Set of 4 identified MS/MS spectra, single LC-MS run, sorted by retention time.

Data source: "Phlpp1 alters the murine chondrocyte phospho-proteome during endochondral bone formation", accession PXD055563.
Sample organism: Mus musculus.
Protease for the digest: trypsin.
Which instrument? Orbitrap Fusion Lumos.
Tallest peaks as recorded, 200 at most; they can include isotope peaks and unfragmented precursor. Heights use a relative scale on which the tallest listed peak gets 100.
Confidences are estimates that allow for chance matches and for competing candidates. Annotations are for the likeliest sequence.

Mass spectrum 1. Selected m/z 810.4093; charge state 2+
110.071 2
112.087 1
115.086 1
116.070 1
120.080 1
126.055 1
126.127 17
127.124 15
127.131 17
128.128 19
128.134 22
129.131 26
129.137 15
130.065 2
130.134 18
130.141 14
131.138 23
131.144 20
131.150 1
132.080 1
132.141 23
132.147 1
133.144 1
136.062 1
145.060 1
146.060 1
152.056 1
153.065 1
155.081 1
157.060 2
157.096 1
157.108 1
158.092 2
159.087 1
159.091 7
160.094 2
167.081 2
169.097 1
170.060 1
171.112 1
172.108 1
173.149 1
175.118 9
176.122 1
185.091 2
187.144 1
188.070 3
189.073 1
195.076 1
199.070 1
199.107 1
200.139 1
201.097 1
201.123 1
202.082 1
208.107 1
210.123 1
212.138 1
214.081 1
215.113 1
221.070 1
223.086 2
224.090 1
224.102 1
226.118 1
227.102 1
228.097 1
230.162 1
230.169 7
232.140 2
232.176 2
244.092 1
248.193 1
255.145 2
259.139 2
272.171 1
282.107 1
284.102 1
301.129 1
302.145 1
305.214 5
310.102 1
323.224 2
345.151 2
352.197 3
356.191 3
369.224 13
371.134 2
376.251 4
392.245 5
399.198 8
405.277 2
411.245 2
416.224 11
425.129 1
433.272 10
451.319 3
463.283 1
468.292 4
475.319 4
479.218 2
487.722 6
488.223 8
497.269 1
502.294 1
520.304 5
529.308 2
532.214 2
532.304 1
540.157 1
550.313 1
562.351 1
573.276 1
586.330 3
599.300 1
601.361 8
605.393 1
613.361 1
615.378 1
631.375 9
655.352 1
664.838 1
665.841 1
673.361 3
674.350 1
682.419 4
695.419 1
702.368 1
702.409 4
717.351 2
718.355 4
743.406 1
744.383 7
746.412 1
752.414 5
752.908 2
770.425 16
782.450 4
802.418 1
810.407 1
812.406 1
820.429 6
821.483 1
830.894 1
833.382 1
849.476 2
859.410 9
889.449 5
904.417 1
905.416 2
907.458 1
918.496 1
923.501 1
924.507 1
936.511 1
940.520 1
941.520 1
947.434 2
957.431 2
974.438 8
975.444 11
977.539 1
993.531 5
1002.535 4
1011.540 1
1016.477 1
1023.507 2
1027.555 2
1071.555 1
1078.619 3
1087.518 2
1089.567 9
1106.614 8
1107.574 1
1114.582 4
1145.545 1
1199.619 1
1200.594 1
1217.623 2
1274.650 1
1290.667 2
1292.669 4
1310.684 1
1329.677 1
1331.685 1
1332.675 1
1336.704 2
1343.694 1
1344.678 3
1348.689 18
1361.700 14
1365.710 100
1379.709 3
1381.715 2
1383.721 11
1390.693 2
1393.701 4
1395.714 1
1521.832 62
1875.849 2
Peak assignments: y1 +R = 175.118 | y2 +G = 232.140 | y4 +PS = 416.224 | y5 +L = 529.308 | y6 +G = 586.330 | y7 +S = 673.361 | y8 +F = 820.429 | b1 +(tmtpro)-Q = 433.272 | b2 +S = 520.304 | y1-H2O = 157.108 | y1-NH3 = 158.092 | y2-NH3 = 215.113 | y3-NH3 = 302.145 | y4-NH3 = 399.198 | y7-H2O = 655.352 | y8-H2O = 802.418 | y9-H3PO4 = 889.449 | y10-H3PO4 = 1002.535 | y11-H3PO4 = 1089.567 | b2-H2O = 502.294 | b3-H2O = 615.378 | b4-H3PO4 = 702.409 | b5-H3PO4 = 849.476 | b6-H3PO4 = 936.511 | b6-H2O = 1016.477 | b7-H3PO4 = 993.531 | b8-H3PO4 = 1106.614 | a1 = 405.277 | a3 = 605.393 | precursor 2+ = 810.407 | imm(R-NH3) = 112.087 | imm(F) = 120.080 | tag ion = 305.214 | reporter = 126.127 | reporter = 127.124 | reporter = 127.131 | reporter = 128.128 | reporter = 128.134 | reporter = 129.131 | reporter = 129.137 | reporter = 130.134 | reporter = 130.141 | reporter = 131.138 | reporter = 131.144 | reporter = 131.150 | reporter = 132.141 | reporter = 132.147 | reporter = 133.144 | y1 iso1 = 176.122
Assignment: (tmtpro)-QSIS(ph)FSGLPSGR
How sure: 0.95
Modifications: a TMTpro tag on the N-terminus and phosphorylation on S4; Error: -0.0 ppm; Share of listed intensity explained: 41%; Protein's organism: Mus musculus

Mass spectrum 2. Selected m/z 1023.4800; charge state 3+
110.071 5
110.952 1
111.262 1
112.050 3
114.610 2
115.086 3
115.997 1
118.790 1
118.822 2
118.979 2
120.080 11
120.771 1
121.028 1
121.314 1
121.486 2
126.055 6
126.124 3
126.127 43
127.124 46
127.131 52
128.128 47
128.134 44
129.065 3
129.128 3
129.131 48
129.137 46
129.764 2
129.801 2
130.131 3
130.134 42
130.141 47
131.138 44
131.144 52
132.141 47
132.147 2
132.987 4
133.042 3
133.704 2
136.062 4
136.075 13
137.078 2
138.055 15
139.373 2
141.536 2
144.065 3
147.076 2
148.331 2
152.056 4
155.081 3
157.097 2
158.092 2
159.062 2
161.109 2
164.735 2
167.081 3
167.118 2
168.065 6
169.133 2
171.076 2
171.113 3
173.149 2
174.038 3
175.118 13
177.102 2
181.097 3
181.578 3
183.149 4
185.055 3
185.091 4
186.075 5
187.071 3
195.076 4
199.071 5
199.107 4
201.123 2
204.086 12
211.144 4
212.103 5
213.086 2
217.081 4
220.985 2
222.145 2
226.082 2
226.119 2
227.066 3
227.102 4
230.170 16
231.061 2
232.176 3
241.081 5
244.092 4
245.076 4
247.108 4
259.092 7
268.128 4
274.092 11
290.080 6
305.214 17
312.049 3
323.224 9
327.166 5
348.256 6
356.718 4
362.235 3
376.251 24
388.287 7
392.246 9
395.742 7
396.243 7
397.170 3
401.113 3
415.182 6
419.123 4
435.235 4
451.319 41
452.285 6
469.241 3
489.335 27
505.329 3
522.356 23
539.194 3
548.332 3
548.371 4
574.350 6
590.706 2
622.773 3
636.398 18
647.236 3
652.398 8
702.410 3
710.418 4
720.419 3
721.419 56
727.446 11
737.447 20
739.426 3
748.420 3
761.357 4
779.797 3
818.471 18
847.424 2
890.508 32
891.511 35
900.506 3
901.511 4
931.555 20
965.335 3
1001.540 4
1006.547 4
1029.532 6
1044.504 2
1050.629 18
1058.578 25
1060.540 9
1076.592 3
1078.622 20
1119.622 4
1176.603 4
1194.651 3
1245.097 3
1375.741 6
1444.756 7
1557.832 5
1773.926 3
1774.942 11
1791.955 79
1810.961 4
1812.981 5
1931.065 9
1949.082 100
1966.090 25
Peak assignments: y1 +K(tmtpro) = 451.319 | y2 +A = 522.356 | y3 +N = 636.398 | y4 +T = 737.447 | y5 +Y = 900.506 | y6 +C(cam) = 1060.540 | b1 +(tmtpro)-A = 376.251 | b2 +L = 489.335 | b3 +Y = 652.398 | b6 +S(ph)PL = 1029.532 | b7 +F = 1176.603 | y2-NH3 = 505.329 | y4-NH3 = 720.419 | b4-H3PO4 = 721.419 | b5-H3PO4 = 818.471 | b6-H3PO4 = 931.555 | b7-H3PO4 = 1078.622 | a1 = 348.256 | a6 = 1001.540 | EC(cam)E-H2O internal = 401.113 | PTSE internal = 415.182 | EC(cam)E internal = 419.123 | C(cam)YTN internal = 539.194 | imm(F) = 120.080 | imm(C(cam)) = 133.042 | imm(Y) = 136.075 | tag ion = 305.214 | reporter = 126.124 | reporter = 126.127 | reporter = 127.124 | reporter = 127.131 | reporter = 128.128 | reporter = 128.134 | reporter = 129.128 | reporter = 129.131 | reporter = 129.137 | reporter = 130.131 | reporter = 130.134 | reporter = 130.141 | reporter = 131.138 | reporter = 131.144 | reporter = 132.141 | reporter = 132.147 | imm(Y) iso1 = 137.078
Assignment: (tmtpro)-ALYS(ph)PLFPTSEC(cam)EEC(cam)YTNAK(tmtpro)
How sure: 0.99
Modifications: a TMTpro tag on the N-terminus, phosphorylation on S4, carbamidomethylation on C12, carbamidomethylation on C15 and a TMTpro tag on K20; Error: -0.8 ppm; Share of listed intensity explained: 54%; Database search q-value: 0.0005

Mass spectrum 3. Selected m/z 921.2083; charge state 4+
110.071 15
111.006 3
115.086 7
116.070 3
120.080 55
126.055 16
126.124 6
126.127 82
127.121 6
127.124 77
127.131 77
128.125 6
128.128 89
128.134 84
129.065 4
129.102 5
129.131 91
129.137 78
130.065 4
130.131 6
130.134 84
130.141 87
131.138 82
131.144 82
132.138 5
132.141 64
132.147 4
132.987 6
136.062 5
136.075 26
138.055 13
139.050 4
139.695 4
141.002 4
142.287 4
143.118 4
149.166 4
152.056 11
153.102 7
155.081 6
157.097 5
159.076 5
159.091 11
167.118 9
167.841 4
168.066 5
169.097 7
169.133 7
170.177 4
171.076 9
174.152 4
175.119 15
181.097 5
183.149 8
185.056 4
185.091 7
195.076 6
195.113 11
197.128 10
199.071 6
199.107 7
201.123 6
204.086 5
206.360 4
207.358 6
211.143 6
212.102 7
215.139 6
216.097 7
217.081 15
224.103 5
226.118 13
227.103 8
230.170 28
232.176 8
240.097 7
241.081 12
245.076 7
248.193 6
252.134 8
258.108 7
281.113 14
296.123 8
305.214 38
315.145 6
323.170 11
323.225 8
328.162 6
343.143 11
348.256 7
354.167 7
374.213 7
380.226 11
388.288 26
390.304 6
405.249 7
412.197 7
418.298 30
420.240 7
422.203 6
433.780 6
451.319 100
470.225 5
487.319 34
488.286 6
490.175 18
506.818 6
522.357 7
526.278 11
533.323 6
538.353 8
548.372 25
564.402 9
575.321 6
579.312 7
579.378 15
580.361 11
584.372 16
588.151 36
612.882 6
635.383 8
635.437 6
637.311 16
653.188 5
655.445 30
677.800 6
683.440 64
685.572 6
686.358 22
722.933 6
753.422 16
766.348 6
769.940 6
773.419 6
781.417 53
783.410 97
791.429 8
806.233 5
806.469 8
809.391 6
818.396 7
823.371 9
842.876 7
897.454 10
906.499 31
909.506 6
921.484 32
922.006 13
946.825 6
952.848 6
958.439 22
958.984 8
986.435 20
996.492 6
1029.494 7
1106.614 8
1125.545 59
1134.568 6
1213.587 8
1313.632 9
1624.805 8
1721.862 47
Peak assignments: y1 +R = 175.119 | y3 +AQ = 374.213 | y6 +PSQ = 686.358 | y7 +P = 783.410 | y8 +N = 897.454 | y10 +PM = 1125.545 | y12 +TS = 1313.632 | y15 +PLT = 1624.805 | y16 +P = 1721.862 | b1 +(tmtpro)-I = 418.298 | b4 +S(ph)PV = 781.417 | b2-H3PO4 = 487.319 | b3-H3PO4 = 584.372 | b4-H3PO4 = 683.440 | a1 = 390.304 | a4 = 753.422 | PGA internal = 226.118 | PPG internal = 252.134 | GAW internal = 315.145 | PPGA internal = 323.170 | QAQ internal = 328.162 | PMN internal = 343.143 | PPPL internal = 405.249 | PGAW internal = 412.197 | PPGAWQ internal = 637.311 | imm(Y) = 136.075 | imm(W) = 159.091 | tag ion = 305.214 | reporter = 126.124 | reporter = 126.127 | reporter = 127.121 | reporter = 127.124 | reporter = 127.131 | reporter = 128.125 | reporter = 128.128 | reporter = 128.134 | reporter = 129.131 | reporter = 129.137 | reporter = 130.131 | reporter = 130.134 | reporter = 130.141 | reporter = 131.138 | reporter = 131.144 | reporter = 132.138 | reporter = 132.141 | reporter = 132.147
Assignment: (tmtpro)-IS(ph)PVPPGAWQEGYPPPPLTTSPMNPPSQAQR
How sure: 0.90
Modifications: a TMTpro tag on the N-terminus and phosphorylation on S2; Error: +0.5 ppm; Share of listed intensity explained: 59%; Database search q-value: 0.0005; Protein's organism: Mus musculus

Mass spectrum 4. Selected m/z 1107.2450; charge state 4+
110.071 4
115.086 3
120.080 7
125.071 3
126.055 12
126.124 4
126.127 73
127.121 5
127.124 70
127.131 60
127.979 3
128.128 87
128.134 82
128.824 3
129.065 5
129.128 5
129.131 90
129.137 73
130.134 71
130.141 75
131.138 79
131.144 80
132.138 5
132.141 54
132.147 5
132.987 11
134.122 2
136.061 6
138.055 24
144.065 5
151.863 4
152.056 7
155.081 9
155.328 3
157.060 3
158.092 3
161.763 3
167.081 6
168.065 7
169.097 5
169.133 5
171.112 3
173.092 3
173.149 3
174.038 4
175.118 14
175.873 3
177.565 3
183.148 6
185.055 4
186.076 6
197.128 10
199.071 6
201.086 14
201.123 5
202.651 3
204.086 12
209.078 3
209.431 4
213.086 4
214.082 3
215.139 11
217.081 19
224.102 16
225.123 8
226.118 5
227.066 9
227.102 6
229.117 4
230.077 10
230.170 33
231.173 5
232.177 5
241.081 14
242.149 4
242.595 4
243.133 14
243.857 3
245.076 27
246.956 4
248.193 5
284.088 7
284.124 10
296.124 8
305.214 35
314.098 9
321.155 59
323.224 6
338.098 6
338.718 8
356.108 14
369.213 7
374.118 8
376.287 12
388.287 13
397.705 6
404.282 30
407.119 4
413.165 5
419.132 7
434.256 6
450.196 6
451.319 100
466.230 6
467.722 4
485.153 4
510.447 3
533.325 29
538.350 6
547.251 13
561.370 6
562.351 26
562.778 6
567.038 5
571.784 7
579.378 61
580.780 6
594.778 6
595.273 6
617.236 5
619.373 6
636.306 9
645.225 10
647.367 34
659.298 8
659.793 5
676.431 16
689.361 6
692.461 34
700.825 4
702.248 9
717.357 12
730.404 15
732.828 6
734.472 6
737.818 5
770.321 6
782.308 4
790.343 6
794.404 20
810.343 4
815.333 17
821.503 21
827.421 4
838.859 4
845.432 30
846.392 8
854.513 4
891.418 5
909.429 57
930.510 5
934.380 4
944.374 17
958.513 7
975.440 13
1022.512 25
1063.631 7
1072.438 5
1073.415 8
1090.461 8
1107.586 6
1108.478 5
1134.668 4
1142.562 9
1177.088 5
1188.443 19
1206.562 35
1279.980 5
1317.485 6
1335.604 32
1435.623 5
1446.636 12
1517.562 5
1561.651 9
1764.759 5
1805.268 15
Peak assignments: y1 +K(tmtpro) = 451.319 | y2 +Q = 579.378 | y3 +L = 692.461 | y4 +E = 821.503 | y6 +EL = 1063.631 | y7 +A = 1134.668 | b1 +(tmtpro)-V = 404.282 | b2 +E = 533.325 | b3 +N = 647.367 | b4 +M(ox) = 794.404 | b5 +D = 909.429 | b6 +I = 1022.512 | y2-H2O = 561.370 | y2-NH3 = 562.351 | y19-H3PO4 2+ = 1177.088 | b4-CH4SO = 730.404 | b5-CH4SO = 845.432 | b5-H2O = 891.418 | b6-CH4SO = 958.513 | b8-H3PO4 = 1206.562 | b9-H3PO4 = 1335.604 | b14-H3PO4 = 1764.759 | a1 = 376.287 | a3 = 619.373 | DGG internal = 230.077 | GAL internal = 242.149 | PEG internal = 284.124 | DEE-H2O internal = 356.108 | DEE internal = 374.118 | PPGS(ph) internal = 419.132 | PPGS(ph)PE internal = 645.225 | tag ion = 305.214 | reporter = 126.124 | reporter = 126.127 | reporter = 127.121 | reporter = 127.124 | reporter = 127.131 | reporter = 128.128 | reporter = 128.134 | reporter = 129.128 | reporter = 129.131 | reporter = 129.137 | reporter = 130.134 | reporter = 130.141 | reporter = 131.138 | reporter = 131.144 | reporter = 132.138 | reporter = 132.141 | reporter = 132.147
Assignment: (tmtpro)-VENM(ox)DIS(ph)DEEDGGALPPGS(ph)PEGLEEDEAELELQK(tmtpro)
How sure: 0.90
Modifications: a TMTpro tag on the N-terminus, oxidation on M4, phosphorylation on S7, phosphorylation on S19 and a TMTpro tag on K34; Error: -0.2 ppm; Share of listed intensity explained: 62%; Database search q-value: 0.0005; Protein's organism: Mus musculus